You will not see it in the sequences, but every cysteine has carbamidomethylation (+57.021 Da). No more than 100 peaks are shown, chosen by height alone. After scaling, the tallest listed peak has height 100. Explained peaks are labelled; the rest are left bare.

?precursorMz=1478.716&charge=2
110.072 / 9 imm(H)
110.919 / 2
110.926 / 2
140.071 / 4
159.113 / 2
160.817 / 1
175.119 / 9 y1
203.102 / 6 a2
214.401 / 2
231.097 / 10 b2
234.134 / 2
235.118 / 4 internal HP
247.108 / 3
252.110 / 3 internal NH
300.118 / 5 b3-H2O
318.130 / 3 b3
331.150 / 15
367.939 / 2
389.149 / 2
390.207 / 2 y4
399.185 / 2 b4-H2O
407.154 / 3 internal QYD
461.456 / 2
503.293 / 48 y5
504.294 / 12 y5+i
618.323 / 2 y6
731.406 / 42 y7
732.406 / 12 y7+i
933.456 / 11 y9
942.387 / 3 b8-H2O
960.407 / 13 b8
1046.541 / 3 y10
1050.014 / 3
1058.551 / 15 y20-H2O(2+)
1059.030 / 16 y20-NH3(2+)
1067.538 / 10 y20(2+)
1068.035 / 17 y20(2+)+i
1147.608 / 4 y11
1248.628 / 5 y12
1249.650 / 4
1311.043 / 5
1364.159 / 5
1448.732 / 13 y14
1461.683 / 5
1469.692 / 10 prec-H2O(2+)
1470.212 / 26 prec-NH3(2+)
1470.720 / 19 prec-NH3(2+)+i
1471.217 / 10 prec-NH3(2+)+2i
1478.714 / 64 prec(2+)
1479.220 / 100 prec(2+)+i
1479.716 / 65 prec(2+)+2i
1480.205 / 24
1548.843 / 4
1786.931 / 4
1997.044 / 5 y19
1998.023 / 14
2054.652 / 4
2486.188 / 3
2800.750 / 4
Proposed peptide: TESVQYDHPNHTVTVTTISDLDLSGAR (0.99)
Modifications: none
Elemental formula: C125H198N36O47
Monoisotopic mass: 2955.4210 Da
Intensity explained: 83%
Protein match: Nucleolar protein 12 (NOL12, Q9UGY1)
Taxon: Homo sapiens

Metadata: The sample was obtained from Homo sapiens. enzyme=trypsin. Note that fragmentation was by HCD.